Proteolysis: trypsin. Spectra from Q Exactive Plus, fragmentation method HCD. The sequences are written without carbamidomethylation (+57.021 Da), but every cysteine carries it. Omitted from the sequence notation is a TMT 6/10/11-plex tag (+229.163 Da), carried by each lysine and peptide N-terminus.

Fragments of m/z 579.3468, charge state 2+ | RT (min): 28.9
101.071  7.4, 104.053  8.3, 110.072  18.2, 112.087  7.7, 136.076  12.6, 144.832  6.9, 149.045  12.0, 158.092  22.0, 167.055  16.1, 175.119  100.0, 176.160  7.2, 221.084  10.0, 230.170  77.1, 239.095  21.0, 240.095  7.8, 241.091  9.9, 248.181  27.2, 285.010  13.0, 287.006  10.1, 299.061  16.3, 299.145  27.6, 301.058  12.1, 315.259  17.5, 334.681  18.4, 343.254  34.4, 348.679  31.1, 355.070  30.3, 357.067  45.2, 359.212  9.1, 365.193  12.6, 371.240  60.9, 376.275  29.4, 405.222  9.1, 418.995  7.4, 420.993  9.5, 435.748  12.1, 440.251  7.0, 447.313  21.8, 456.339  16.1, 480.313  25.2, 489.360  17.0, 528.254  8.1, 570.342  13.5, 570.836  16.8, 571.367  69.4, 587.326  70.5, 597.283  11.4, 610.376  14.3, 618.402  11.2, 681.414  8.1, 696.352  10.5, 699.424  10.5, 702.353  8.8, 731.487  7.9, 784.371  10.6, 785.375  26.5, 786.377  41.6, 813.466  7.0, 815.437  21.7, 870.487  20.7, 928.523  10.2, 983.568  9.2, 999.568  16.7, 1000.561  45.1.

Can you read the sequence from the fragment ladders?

Precursor (2+) at m/z 579.3468: neutral mass 1156.679 Da.

y series from the C-terminal end, starting value H2O + H+ (19.018):
y1 175.119: +156.101 = R
y? 587.326: +412.207 = a gap that this step does not resolve
y? 702.353: +115.027 = D
y? 815.437: +113.084 = L/I
MH+ - last y ion: 342.25 = L/I with the terminal +229.16

b-ion ladder, read starting at the N-terminus, from a single proton (1.007):
b1 343.254: +342.247 = L/I with the terminal +229.16
b2 456.339: +113.085 = L/I
b3 571.367: +115.028 = D
b4 699.424: +128.057 = Q
b5 813.466: +114.042 = N
b6 870.487: +57.021 = G
b7 983.568: +113.081 = L/I
Between the last b ion and the whole peptide (MH+ - H2O): 156.11 = R

The spectrum is assigned to LLDQNGLR, calculated mass 1156.677 Da. The ladders do not distinguish L from I.

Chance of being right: 0.99
Peak assignments:
Q immonium	101.071
R-NH3 immonium	112.087
y1-NH3	158.092
y1	175.119
cleaved tag	230.170
a1	315.259
b1	343.254
b2	456.339
prec-H2O 2+	570.342
prec-NH3 2+	570.836
b3	571.367
y5	587.326
b4-H2O	681.414
b4	699.424
y6	702.353
b5	813.466
y7	815.437
b6	870.487
b7	983.568